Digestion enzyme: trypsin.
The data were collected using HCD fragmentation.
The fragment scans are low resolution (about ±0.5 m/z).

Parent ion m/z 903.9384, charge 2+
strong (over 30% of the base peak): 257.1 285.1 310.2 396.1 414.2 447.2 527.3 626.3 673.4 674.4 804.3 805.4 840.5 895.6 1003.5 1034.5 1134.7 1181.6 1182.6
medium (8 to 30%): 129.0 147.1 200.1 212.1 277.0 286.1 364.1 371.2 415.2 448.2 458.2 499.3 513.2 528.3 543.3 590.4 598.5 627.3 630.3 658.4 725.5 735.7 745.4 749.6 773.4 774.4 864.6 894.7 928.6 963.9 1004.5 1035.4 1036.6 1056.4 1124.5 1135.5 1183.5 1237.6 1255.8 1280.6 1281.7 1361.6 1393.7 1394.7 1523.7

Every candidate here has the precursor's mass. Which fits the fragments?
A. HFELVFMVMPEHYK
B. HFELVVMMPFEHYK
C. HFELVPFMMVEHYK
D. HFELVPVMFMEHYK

Choice A, HFELVFMVMPEHYK. Tally of matched b and y ions: 17 for A, 13 for B, 12 for C and 12 for D.

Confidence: very strong
Assigned peaks: y1-18 (129.0); y1 (147.1); a2 (257.1); b2 (285.1); y2 (310.2); b3-18 (396.1); b3 (414.2); b3 iso1 (415.2); y3 (447.2); y3 iso1 (448.2); a4 (499.3); b4 (527.3); b4 iso1 (528.3); b5 (626.3); b5 iso1 (627.3); y5 (673.4); a6 (745.4); b12^2+ (749.6); b6 (773.4); b6 iso1 (774.4); y6 (804.3); y6 iso1 (805.4); b8 (1003.5); b8 iso1 (1004.5); y8 (1034.5); y8 iso1 (1035.4); b9 (1134.7); b9 iso1 (1135.5); y9 (1181.6); y9 iso1 (1182.6); y10 (1280.6); y11 (1393.7)